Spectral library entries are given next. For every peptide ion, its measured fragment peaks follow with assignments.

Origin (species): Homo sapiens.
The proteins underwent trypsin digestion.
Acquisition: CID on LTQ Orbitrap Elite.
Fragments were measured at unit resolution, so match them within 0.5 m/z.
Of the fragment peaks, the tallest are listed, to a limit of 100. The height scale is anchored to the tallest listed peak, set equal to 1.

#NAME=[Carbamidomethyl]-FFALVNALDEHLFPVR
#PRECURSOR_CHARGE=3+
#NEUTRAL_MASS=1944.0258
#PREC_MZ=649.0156
797.78 : 1.000 (y14++), 706.13 : 0.353
762.25 : 0.343 (y13++), 324.11 : 0.213 (a2)
798.61 : 0.165, 423.16 : 0.148 (b3)
705.31 : 0.125 (y12++ or b12-H2O++), 352.10 : 0.120 (b2)
614.27 : 0.087 (y5-NH3), 506.91 : 0.080
177.21 : 0.075, 325.23 : 0.072
621.84 : 0.065, 763.10 : 0.062
618.31 : 0.061, 518.19 : 0.061
871.05 : 0.057, 799.30 : 0.056
536.27 : 0.054 (b4), 606.65 : 0.046
537.30 : 0.045, 371.18 : 0.044 (y3)
424.33 : 0.043 (b3 13C), 385.10 : 0.043
613.11 : 0.041, 608.61 : 0.036
563.38 : 0.035, 519.55 : 0.035
604.61 : 0.034, 611.99 : 0.034
574.58 : 0.034, 779.18 : 0.033
585.56 : 0.032, 620.47 : 0.032
599.14 : 0.032, 631.58 : 0.032
622.84 : 0.031, 407.37 : 0.030
605.48 : 0.029, 600.01 : 0.028
589.62 : 0.027, 494.17 : 0.026
484.10 : 0.026, 603.34 : 0.026
559.79 : 0.025, 607.55 : 0.025
353.23 : 0.025, 758.74 : 0.025
262.15 : 0.024, 573.37 : 0.024
354.33 : 0.024, 432.20 : 0.024
464.39 : 0.023, 449.16 : 0.023
714.71 : 0.022, 910.98 : 0.022
615.07 : 0.022, 753.09 : 0.022
550.38 : 0.022, 596.35 : 0.022
491.45 : 0.021, 275.39 : 0.021
564.05 : 0.021, 871.84 : 0.021
674.09 : 0.021, 892.95 : 0.020
378.31 : 0.020, 502.42 : 0.020
528.49 : 0.020, 481.47 : 0.020
763.75 : 0.019, 718.82 : 0.019
840.61 : 0.019, 558.58 : 0.019
490.29 : 0.019, 875.90 : 0.019
628.76 : 0.018, 593.24 : 0.018
738.31 : 0.018, 382.36 : 0.018
859.51 : 0.018, 590.72 : 0.017
625.77 : 0.017, 627.10 : 0.017
347.30 : 0.017, 810.84 : 0.017
486.38 : 0.017, 616.11 : 0.017
520.62 : 0.017, 597.10 : 0.017
442.36 : 0.016, 609.99 : 0.016
657.76 : 0.016, 756.70 : 0.016
793.81 : 0.016, 807.79 : 0.016
656.99 : 0.016, 765.86 : 0.015
274.09 : 0.015, 454.34 : 0.015
Match confidence: probable

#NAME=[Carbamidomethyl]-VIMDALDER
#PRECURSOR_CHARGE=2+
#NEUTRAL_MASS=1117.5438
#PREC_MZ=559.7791
849.35 : 1.000 (y7), 242.07 : 0.908 (a2)
524.09 : 0.528, 532.13 : 0.506 (y4)
718.28 : 0.446 (y6), 270.17 : 0.426 (b2)
516.47 : 0.386, 610.55 : 0.368
243.01 : 0.306, 533.48 : 0.304
244.26 : 0.302, 530.19 : 0.298
850.36 : 0.297 (y7 13C), 272.07 : 0.283
528.93 : 0.241, 428.16 : 0.224
846.41 : 0.212, 449.96 : 0.192
525.09 : 0.187, 401.22 : 0.187 (b3)
419.19 : 0.183 (y3), 874.47 : 0.177
514.25 : 0.176 (y4-H2O), 304.12 : 0.173 (y2)
704.35 : 0.159, 668.21 : 0.158
512.80 : 0.148, 175.13 : 0.147 (y1)
535.38 : 0.145, 474.27 : 0.134
128.89 : 0.134, 502.14 : 0.128
603.22 : 0.127 (y5), 646.30 : 0.121
505.05 : 0.120, 733.34 : 0.120
500.14 : 0.118, 523.12 : 0.112
768.37 : 0.110, 527.14 : 0.106
214.95 : 0.105, 700.38 : 0.104 (b6)
441.25 : 0.102, 875.42 : 0.100
385.15 : 0.100, 815.40 : 0.099 (b7)
412.07 : 0.095, 507.15 : 0.095
411.03 : 0.094, 734.38 : 0.094
769.24 : 0.093, 601.07 : 0.093
290.12 : 0.092, 703.35 : 0.091
509.50 : 0.091, 520.35 : 0.089
413.16 : 0.089, 587.42 : 0.088
719.37 : 0.088 (y6 13C), 711.45 : 0.087
618.22 : 0.087, 476.78 : 0.086
452.79 : 0.086, 670.07 : 0.085
519.75 : 0.085, 459.23 : 0.084
677.53 : 0.083, 654.57 : 0.083
506.08 : 0.082, 647.19 : 0.081
531.20 : 0.080, 271.12 : 0.078
438.75 : 0.078, 962.42 : 0.078 (y8)
763.38 : 0.075, 581.23 : 0.075
537.76 : 0.075, 575.24 : 0.075
528.13 : 0.074, 657.85 : 0.073
197.06 : 0.073, 501.15 : 0.073
890.43 : 0.072, 522.36 : 0.072
632.05 : 0.071, 497.19 : 0.071
440.18 : 0.071, 495.13 : 0.070
503.22 : 0.069, 421.64 : 0.068
444.37 : 0.068, 702.70 : 0.067
368.11 : 0.067, 710.83 : 0.067
300.03 : 0.067, 847.43 : 0.067
446.05 : 0.066, 652.39 : 0.066
681.29 : 0.066, 521.19 : 0.065
Match confidence: probable